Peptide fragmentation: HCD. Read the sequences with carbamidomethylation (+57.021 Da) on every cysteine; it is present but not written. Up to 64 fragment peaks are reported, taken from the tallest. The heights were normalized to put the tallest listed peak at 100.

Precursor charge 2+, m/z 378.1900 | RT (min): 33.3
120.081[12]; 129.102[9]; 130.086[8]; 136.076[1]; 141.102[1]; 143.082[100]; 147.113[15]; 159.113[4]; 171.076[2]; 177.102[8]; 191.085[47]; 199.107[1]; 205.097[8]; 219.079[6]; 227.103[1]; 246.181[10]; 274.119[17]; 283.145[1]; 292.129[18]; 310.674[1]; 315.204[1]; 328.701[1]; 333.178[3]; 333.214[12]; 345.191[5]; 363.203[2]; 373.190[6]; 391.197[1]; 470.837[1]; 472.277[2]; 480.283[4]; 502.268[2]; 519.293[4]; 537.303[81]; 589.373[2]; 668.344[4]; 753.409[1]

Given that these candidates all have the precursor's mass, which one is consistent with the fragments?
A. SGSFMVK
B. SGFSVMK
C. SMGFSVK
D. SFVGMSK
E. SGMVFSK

Answer: C
Match counts for b and y ions: 3 for A, 3 for B, 7 for C, 3 for D and 3 for E.

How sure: 0.99
Ions assigned: [(537.303, "y5"), (191.085, "a2"), (292.129, "int(GFS)"), (274.119, "int(GFS-H2O)"), (147.113, "y1"), (333.214, "y3"), (120.081, "imm. F"), (246.181, "y2"), (129.102, "y1-H2O"), (130.086, "y1-NH3"), (177.102, "int(GF-CO)"), (205.097, "int(GF)"), (219.079, "b2"), (668.344, "y6"), (480.283, "y4"), (519.293, "y5-H2O"), (391.197, "int(GFSV)"), (315.204, "y3-H2O")]